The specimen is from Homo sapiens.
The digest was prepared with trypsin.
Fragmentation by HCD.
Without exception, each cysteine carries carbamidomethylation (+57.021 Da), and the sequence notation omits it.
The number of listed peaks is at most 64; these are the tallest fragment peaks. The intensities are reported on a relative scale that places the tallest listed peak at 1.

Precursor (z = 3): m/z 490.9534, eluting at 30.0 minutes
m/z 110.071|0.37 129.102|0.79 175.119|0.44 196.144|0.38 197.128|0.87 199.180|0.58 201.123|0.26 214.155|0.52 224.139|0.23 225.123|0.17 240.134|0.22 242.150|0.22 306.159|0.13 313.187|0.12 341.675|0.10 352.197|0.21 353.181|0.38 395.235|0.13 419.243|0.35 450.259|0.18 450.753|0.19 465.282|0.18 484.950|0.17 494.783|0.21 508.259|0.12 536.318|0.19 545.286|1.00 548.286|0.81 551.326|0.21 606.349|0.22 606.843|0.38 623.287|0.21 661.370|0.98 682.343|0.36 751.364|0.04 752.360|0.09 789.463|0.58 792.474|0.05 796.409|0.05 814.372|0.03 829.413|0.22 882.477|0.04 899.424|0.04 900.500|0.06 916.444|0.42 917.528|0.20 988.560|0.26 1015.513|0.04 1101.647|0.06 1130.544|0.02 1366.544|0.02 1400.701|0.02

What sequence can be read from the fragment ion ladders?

The precursor's neutral mass is 1469.838 Da, given m/z 490.9534 and charge 3+.

y ladder (C-terminus first), start = water + proton (19.018):
y1 175.119: +156.101 = R
y2 306.159: +131.040 = M
y3 419.243: +113.084 = L/I
y4 548.286: +129.043 = E
y5 661.370: +113.084 = L/I
y6 789.463: +128.093 = K
y7 917.528: +128.065 = Q
y8 988.560: +71.032 = A
y9 1101.647: +113.087 = L/I
Subtract the last y ion from the whole peptide (MH+): 369.20 = a stretch of undetermined residues

Partial sequence: [369.20]LAQKLELMR. Any L could be I.

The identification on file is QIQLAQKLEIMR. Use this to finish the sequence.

369.20 Da is QIQ, whose residues add up to 369.201.
Whole peptide: calculated 1469.839 Da, measured 1469.838.

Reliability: very strong, 99%
Ions assigned:
175.119 y1 +R
306.159 y2 +M
419.243 y3 +I
548.286 y4 +E
661.370 y5 +L
789.463 y6 +K
395.235 y6++
917.528 y7 +Q
988.560 y8 +A
494.783 y8++
1101.647 y9 +L
551.326 y9++
242.150 b2 +QI
900.500 y7-NH3
450.259 y7-H2O++
450.753 y7-NH3++
606.349 y10-H2O++
606.843 y10-NH3++
224.139 b2-H2O
225.123 b2-NH3
352.197 b3-H2O
353.181 b3-NH3
465.282 b4-H2O
536.318 b5-H2O
792.474 b7-H2O
214.155 a2
484.950 precursor-H2O+++
313.187 QLA internal